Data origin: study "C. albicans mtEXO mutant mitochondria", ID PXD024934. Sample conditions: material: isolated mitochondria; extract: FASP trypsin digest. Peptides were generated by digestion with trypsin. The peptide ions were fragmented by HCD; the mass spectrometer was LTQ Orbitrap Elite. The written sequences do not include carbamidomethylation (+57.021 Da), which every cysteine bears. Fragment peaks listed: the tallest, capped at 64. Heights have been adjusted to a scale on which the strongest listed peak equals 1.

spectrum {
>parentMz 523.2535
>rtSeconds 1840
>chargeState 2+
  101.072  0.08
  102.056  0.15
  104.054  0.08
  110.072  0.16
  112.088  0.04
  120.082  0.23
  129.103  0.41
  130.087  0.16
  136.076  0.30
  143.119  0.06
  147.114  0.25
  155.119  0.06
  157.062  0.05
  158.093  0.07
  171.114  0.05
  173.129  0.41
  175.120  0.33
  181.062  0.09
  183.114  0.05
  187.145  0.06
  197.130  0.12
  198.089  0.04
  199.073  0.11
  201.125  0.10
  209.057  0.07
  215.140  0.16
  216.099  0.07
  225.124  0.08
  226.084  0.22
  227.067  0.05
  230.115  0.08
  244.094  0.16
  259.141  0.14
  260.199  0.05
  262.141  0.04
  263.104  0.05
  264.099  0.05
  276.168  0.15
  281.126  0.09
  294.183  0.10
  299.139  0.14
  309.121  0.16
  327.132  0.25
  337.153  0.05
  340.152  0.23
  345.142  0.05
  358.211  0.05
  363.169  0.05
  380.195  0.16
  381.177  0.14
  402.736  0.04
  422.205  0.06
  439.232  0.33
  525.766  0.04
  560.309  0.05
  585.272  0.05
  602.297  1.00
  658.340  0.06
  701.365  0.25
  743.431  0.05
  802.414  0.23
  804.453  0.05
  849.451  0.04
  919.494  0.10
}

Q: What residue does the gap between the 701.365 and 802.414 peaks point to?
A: They sit 101.049 apart, and that matches threonine (T) (residue mass 101.048).

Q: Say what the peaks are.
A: 175.120 -> y1 +R, 276.168 -> y2 +T, 439.232 -> y3 +Y, 602.297 -> y4 +Y, 701.365 -> y5 +V, 802.414 -> y6 +T, 244.094 -> b2 +EN, 345.142 -> b3 +T, 158.093 -> y1-NH3, 259.141 -> y2-NH3, 422.205 -> y3-NH3, 585.272 -> y4-NH3, 226.084 -> b2-H2O, 227.067 -> b2-NH3, 327.132 -> b3-H2O, 102.056 -> a1, 216.099 -> a2, 173.129 -> int. TV-CO, 183.114 -> int. TV-H2O, 201.125 -> int. TV, 112.088 -> imm. R-NH3, 136.076 -> imm. Y

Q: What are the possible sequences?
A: ENTVYYTR
Estimated confidence: very high
Next best: none in contention

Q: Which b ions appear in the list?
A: b2 and b3.

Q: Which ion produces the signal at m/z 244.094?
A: m/z 244.094 is assigned as b2, that is, the first 2 residues (EN), charge 1+.

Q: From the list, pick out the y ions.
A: y1, y2, y3, y4, y5 and y6.

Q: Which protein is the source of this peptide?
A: mitochondrial processing peptidase (MAS1, A0A1D8PCY8), residues 110 to 117.